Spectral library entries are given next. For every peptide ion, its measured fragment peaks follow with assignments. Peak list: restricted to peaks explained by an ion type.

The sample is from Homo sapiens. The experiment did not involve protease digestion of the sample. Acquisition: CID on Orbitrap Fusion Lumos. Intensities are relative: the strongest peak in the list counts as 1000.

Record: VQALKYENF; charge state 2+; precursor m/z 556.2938
166.086:19 y1
211.107:74 b2-17
228.134:256 b2
280.129:64 y2
299.171:141 b3
384.260:19 a4
412.255:107 b4
465.241:71 b8-17^2+
473.751:91 b8^2+
497.750:46 y8-18^2+
506.758:47 y8^2+
540.350:39 b5
572.235:90 y4
683.307:57 y5-17
700.330:151 y5
703.413:14 b6
813.415:247 y6
832.455:201 b7
866.441:14 y7-18
867.426:49 y7-17
884.451:1000 y7
946.504:81 b8
ID confidence: secure, 99%

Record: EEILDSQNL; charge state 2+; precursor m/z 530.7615
246.145:137 y2
354.165:294 b3-18
372.176:101 b3
461.235:1000 y4
467.252:317 b4-18
485.263:456 b4
558.254:97 y5-18
576.263:611 y5
582.277:248 b5-18
600.287:732 b5
689.347:439 y6
802.439:99 y7
912.393:108 b8-17
929.424:389 b8
ID confidence: secure, 99%

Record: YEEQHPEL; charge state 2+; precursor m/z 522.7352
265.119:430 a2
293.114:588 b2
358.198:294 y3
422.156:58 b3
457.188:314 b7^2+
495.257:212 y4
623.317:138 y5
687.274:291 b5
734.348:296 y6-18
752.359:1000 y6
881.402:133 y7
913.370:55 b7
ID confidence: secure, 99%

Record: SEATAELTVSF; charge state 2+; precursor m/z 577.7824
166.086:57 y1
187.108:25 int. VS
235.107:19 y2-18
253.118:560 y2
288.118:22 b3
296.197:177 int. LTV-18
314.206:18 int. LTV
352.186:254 y3
371.156:18 b4-18
389.167:64 b4
401.238:290 int. LTVS
442.193:105 b5-18
453.234:765 y4
460.204:131 b5
548.308:127 y5-18
589.246:1000 b6
684.321:140 b7-18
695.361:250 y6
702.331:867 b7
766.398:99 y7
785.369:19 b8-18
803.378:318 b8
884.435:351 b9-18
902.447:465 b9
971.467:33 b10-18
989.482:192 b10
ID confidence: secure, 99%